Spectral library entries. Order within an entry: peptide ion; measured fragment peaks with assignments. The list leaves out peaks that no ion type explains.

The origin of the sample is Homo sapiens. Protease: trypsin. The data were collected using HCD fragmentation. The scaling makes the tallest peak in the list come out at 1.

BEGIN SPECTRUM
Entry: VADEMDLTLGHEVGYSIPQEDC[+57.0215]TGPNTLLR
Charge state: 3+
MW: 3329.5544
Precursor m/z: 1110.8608
(136.076 0.130) immonium Y
(143.118 0.058) a2
(171.113 0.024) b2
(173.129 0.022) int SI-CO
(175.119 0.129) y1
(198.124 0.060) int PQ-CO
(201.124 0.020) int SI
(226.119 0.260) int PQ
(245.077 0.031) int DE
(286.140 0.032) b3
(288.203 0.032) y2
(290.113 0.067) int GYS-H2O
(308.124 0.023) int GYS
(316.115 0.026) int ADE
(355.161 0.141) int PQE
(401.287 0.030) y3
(423.198 0.026) int GHEV
(470.188 0.117) int PQED
(502.334 0.032) y4
(630.222 0.022) int PQEDC[+57.0215]
(656.296 0.054) b12^2
(702.332 0.023) y12^2
(713.430 0.168) y6
(731.265 0.021) int PQEDC[+57.0215]T
(741.854 0.025) y13-H2O^2
(742.349 0.156) y13-NH3^2
(750.859 1.000) y13^2
(770.451 0.233) y7
(807.402 0.068) y14^2
(850.384 0.117) b16-H2O^2
(857.371 0.031) b8-H2O
(871.501 0.117) y8
(1010.485 0.032) y18^2
(1031.531 0.161) y9
(1146.556 0.201) y10
(1275.595 0.227) y11
(1311.592 0.065) b12
(1386.637 0.020) y12-NH3
(1403.658 0.065) y12
(1410.651 0.136) b13
(1467.679 0.061) b14
(1500.713 0.900) y13
(1630.740 0.070) b15
(1699.762 0.109) b16-H2O
(1717.778 0.100) b16
(1812.861 0.167) b17-H2O
(1830.861 0.102) b17
END SPECTRUM
Probability: 99%

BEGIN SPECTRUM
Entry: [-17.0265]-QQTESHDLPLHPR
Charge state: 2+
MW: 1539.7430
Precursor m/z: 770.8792
(110.071 0.237) immonium H
(112.087 0.033) immonium R-NH3
(175.119 0.197) y1
(197.103 0.060) int SH-CO
(225.098 0.074) int SH
(231.097 0.050) int TE
(240.097 0.135) b2
(253.093 0.113) int HD
(254.161 0.036) y2-H2O
(255.145 0.133) y2-NH3
(272.171 0.667) y2
(313.151 0.035) a3
(318.129 0.049) int TES
(323.134 0.140) b3-H2O
(324.119 0.045) b3-NH3
(340.124 0.173) int SHD
(341.145 0.213) b3
(348.202 0.060) int PLH
(366.177 0.033) int HDL
(392.204 0.047) y3-NH3
(409.230 0.214) y3
(452.177 0.087) b4-H2O
(453.208 0.044) int SHDL
(470.188 0.041) b4
(492.772 0.173) y8^2
(522.314 0.075) y4
(536.287 0.176) y9^2
(602.342 0.066) y5-NH3
(619.367 1.000) y5
(651.329 0.043) y11^2
(666.282 0.120) a6
(676.265 0.046) b6-H2O
(694.279 0.100) b6
(715.421 0.044) y6-NH3
(732.451 0.596) y6
(761.871 0.059) p-H2O^2
(762.369 0.123) p-NH3^2
(791.292 0.103) b7-H2O
(809.305 0.658) b7
(830.448 0.050) y7-NH3
(847.477 0.482) y7
(894.393 0.050) a8
(922.390 0.265) b8
(984.537 0.193) y8
(1019.435 0.034) b9
(1071.568 0.232) y9
(1132.525 0.091) b10
(1200.608 0.074) y10
(1241.586 0.079) a11
(1269.583 0.107) b11
END SPECTRUM
Probability: 99%

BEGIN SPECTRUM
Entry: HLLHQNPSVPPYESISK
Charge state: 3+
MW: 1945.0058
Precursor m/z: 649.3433
(110.071 0.056) immonium H
(129.102 0.022) y1-H2O
(130.086 0.014) y1-NH3
(147.113 0.014) y1
(169.134 0.016) int VP-CO
(197.129 0.014) int VP
(223.155 0.017) a2
(251.150 0.098) b2
(266.149 0.054) int PSV-H2O
(284.161 0.019) int PSV
(315.180 0.014) b5^2
(346.223 0.020) b3-H2O
(364.235 0.018) b3
(372.199 0.149) b6^2
(434.261 0.027) y4
(455.239 0.209) b8-H2O^2
(460.740 0.375) y8^2
(464.243 0.099) b8^2
(487.219 0.029) int PPYE
(501.293 0.084) b4
(504.772 0.167) b9-H2O^2
(513.776 0.062) b9^2
(629.352 0.032) b5
(659.331 0.018) y12^2
(687.336 0.025) int PPYESI
(726.367 0.055) y6
(743.396 0.175) b6
(823.419 0.198) y7
(902.457 0.068) y8-H2O
(909.467 0.056) b8-H2O
(920.472 1.000) y8
(998.560 0.025) a9
(1008.535 0.077) b9-H2O
(1019.534 0.073) y9
(1026.549 0.270) b9
(1203.621 0.099) y11
END SPECTRUM
Probability: 99%

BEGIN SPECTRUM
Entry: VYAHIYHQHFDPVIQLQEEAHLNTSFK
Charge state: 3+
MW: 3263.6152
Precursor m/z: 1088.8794
(110.072 0.183) immonium H
(169.133 0.090) int PV-CO
(197.128 0.099) int PV
(294.181 0.162) y2
(381.213 0.192) y3
(438.271 0.128) int PVIQ
(443.240 0.170) a4
(471.235 0.348) b4
(482.262 0.228) y4
(556.323 0.152) a5
(575.277 0.112) b9^2
(584.319 0.587) b5
(596.303 0.452) y5
(706.330 0.765) b11^2
(709.385 0.374) y6
(747.382 0.287) b6
(754.855 0.141) b12^2
(764.378 0.103) y13-NH3^2
(772.887 0.103) y13^2
(804.391 0.506) b13^2
(846.446 0.493) y7
(860.933 0.471) b14^2
(884.440 0.213) b7
(917.482 0.347) y8
(924.962 0.635) b15^2
(927.491 1.000) y16^2
(977.826 0.104) y24^3
(981.504 0.370) b16^2
(1001.504 0.088) y25^3
(1012.498 0.253) b8
(1045.533 0.235) b17^2
(1046.527 0.481) y9
(1058.537 0.102) y18^2
(1082.878 0.210) p-H2O^3
(1083.208 0.598) p-NH3^3
(1110.055 0.181) b18^2
(1127.067 0.152) y19^2
(1127.568 0.233) y19^2 isotope
(1149.550 0.148) b9
(1174.576 0.160) b19^2
(1175.079 0.262) b19^2 isotope
(1175.570 0.486) y10
(1182.589 0.133) y20-NH3^2
(1210.099 0.200) b20^2
(1259.634 0.165) y21^2
(1278.634 0.113) b21^2
(1286.605 0.167) y11-NH3
(1296.629 0.095) b10
(1303.625 0.272) y11
(1341.167 0.219) y22^2
(1411.654 0.601) b11
(1416.711 0.210) y12
(1544.764 0.132) y13
(1657.857 0.083) y14
END SPECTRUM
Probability: 99%